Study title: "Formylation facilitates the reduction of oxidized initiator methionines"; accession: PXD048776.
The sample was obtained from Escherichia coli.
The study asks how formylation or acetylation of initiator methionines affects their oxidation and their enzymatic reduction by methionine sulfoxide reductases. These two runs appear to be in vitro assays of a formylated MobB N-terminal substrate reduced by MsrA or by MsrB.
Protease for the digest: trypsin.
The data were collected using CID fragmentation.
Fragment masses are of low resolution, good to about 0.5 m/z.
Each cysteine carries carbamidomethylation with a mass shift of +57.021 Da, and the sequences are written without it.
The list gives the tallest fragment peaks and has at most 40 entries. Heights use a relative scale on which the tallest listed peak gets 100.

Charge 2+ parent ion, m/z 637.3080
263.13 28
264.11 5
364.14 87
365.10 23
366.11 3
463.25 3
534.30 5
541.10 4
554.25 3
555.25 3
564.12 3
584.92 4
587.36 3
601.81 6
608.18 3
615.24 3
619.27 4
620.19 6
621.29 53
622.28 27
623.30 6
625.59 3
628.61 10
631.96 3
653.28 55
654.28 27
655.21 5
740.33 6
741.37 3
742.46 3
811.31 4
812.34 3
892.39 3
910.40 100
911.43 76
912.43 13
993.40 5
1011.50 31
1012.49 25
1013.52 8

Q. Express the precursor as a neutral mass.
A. With 1.00728 as the proton mass, (m/z − 1.00728) × 2 = 1272.601 Da.

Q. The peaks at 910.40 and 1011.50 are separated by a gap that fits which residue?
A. With a residue mass of 101.05, threonine (T) matches the gap of 101.10.

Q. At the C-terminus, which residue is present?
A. F (phenylalanine).

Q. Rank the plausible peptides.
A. YGFDAVSAVTPF - almost certain

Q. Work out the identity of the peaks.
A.
y2 263.13
y3 364.14
y3 iso1 365.10
y4 463.25
y5 534.30
b5 554.25
y6 621.29
y6 iso1 622.28
precursor-H2O^2+ 628.61
b6 653.28
b6 iso1 654.28
b7 740.33
b7 iso1 741.37
b8 811.31
b9-H2O 892.39
b9 910.40
b10-H2O 993.40
b10 1011.50
b10 iso1 1012.49

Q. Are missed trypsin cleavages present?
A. None present.